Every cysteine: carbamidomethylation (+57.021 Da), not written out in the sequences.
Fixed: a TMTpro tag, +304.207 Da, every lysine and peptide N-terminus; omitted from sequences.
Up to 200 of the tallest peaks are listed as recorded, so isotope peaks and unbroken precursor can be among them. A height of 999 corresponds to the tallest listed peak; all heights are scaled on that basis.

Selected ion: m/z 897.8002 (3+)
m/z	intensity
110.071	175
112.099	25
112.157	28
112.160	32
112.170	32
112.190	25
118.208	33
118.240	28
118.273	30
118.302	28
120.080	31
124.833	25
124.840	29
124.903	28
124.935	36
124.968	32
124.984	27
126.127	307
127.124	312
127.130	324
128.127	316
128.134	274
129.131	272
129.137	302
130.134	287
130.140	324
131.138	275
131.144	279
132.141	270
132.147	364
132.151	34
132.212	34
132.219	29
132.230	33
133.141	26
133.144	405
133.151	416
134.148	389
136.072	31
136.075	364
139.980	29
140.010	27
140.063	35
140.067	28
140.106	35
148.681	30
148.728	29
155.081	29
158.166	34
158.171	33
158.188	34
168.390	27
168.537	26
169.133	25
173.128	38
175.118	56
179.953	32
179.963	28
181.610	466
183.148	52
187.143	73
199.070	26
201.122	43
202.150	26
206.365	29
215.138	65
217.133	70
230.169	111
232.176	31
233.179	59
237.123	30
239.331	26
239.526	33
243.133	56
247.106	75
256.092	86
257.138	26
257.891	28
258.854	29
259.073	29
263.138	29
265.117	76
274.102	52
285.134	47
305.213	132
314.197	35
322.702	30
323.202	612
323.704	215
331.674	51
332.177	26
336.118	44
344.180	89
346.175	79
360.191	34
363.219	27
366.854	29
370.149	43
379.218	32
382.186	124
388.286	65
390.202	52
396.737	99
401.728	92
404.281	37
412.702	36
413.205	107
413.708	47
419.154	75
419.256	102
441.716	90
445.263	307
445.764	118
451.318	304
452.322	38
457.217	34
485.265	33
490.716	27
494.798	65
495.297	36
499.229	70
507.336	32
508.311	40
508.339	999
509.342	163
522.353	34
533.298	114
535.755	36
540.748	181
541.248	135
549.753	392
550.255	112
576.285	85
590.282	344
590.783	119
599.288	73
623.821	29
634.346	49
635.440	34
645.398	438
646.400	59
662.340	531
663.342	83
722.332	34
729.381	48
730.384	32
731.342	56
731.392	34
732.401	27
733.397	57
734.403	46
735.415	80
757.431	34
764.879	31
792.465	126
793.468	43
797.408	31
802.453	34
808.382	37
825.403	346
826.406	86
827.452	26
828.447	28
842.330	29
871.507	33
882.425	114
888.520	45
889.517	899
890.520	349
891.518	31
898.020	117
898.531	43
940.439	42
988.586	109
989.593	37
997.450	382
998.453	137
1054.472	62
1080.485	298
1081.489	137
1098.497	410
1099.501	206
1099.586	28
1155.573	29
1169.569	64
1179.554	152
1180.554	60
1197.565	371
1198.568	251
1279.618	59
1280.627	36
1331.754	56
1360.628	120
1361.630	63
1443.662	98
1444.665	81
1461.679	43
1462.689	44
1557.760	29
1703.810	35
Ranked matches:
1) NNEYGDTVYTIEVPFHGK, probability 99%
Error: -1.8 ppm | Share of listed intensity explained: 73% | Bonds covered: 16 of 17 | Species: Homo sapiens | Measured neutral mass: 2690.379 Da | Stretches of unproven order: I11-E12
Marked peaks: immonium H = 110.071, immonium F = 120.080, tag reporter = 126.127, tag reporter = 127.124, tag reporter = 127.130, tag reporter = 128.127, tag reporter = 128.134, tag reporter = 129.131, tag reporter = 129.137, tag reporter = 130.134, tag reporter = 130.140, tag reporter = 131.138, tag reporter = 131.144, tag reporter = 132.141, tag reporter = 132.147, tag reporter = 132.151, tag reporter = 133.141, tag reporter = 133.144, tag reporter = 133.151, tag reporter = 134.148, immonium Y = 136.075, internal TV-CO = 173.128, internal TI-CO = 187.143, internal TV = 201.122, internal TI = 215.138, internal YT-CO = 237.123, internal IE = 243.133, internal YT-H2O = 247.106, internal GDT-H2O = 256.092, internal FH-CO = 257.138, internal VY = 263.138, internal YT = 265.117, internal GDT = 274.102, internal FH = 285.134, whole tag = 305.213, y3²⁺ = 323.202, y3²⁺ isotope = 323.704, internal YGD = 336.118, internal TIE = 344.180, internal PFH = 382.186, y4²⁺ = 396.737, b1 = 419.256, y5²⁺ = 445.263, y5²⁺ isotope = 445.764, y1 = 451.318, y1 isotope = 452.322, y6²⁺ = 494.798, y6²⁺ isotope = 495.297, y2 = 508.339, y2 isotope = 509.342, b2 = 533.298, a3 = 634.346, y3 = 645.398, y3 isotope = 646.400, b3 = 662.340, b3 isotope = 663.342, y4 = 792.465, y4 isotope = 793.468, a4 = 797.408, b4-NH3 = 808.382, b4 = 825.403, b4 isotope = 826.406, b5 = 882.425, y5 = 889.517, y5 isotope = 890.520, y5 2nd isotope = 891.518, y6 = 988.586, y6 isotope = 989.593, b6 = 997.450, b6 isotope = 998.453, b7-H2O = 1080.485, b7-H2O isotope = 1081.489, b7 = 1098.497, b7 isotope = 1099.501, a8 = 1169.569, b8-H2O = 1179.554, b8-H2O isotope = 1180.554, b8 = 1197.565, b8 isotope = 1198.568, y9 = 1331.754, b9 = 1360.628, b9 isotope = 1361.630, b10-H2O = 1443.662, b10-H2O isotope = 1444.665, b10 = 1461.679, b10 isotope = 1462.689, b12 = 1703.810

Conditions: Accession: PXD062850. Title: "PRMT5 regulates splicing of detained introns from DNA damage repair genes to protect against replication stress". The sample was taken from Homo sapiens. Recorded for this sample: material: Merkel cell carcinoma cells. Protease for the digest: trypsin. The spectra come from Orbitrap Eclipse, and fragmentation was by HCD.